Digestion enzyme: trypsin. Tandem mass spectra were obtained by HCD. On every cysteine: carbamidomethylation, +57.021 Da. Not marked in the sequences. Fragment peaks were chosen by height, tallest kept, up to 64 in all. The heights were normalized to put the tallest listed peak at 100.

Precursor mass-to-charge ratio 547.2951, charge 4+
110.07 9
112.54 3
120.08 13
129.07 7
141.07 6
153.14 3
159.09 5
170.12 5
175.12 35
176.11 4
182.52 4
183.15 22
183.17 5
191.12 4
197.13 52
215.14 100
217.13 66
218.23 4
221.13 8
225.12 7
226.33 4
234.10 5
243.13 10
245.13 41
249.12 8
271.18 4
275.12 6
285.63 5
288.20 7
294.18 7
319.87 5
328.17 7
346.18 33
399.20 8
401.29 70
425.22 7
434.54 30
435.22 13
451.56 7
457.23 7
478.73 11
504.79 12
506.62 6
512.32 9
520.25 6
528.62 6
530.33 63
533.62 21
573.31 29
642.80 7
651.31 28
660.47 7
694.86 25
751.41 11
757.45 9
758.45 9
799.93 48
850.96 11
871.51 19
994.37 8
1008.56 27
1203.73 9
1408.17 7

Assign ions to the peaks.
110.07: Imm-H; 120.08: Imm-F; 159.09: Imm-W; 175.12: y1; 215.14: a2; 217.13: PF-CO internal; 221.13: FT-CO internal; 225.12: b2-H2O; 243.13: b2; 245.13: PF internal; 249.12: FT internal; 271.18: y2-NH3; 275.12: HH internal; 288.20: y2; 328.17: PFT-H2O internal; 346.18: PFT internal; 401.29: y3; 504.79: y8++; 512.32: y4-H2O; 530.33: y4; 533.62: y13+++; 573.31: y9++; 694.86: y11++; 751.41: y12++; 757.45: y6; 799.93: y13++; 871.51: y7; 1008.56: y8

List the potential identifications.
ELPFTPLGWHHNNLELLR (99%)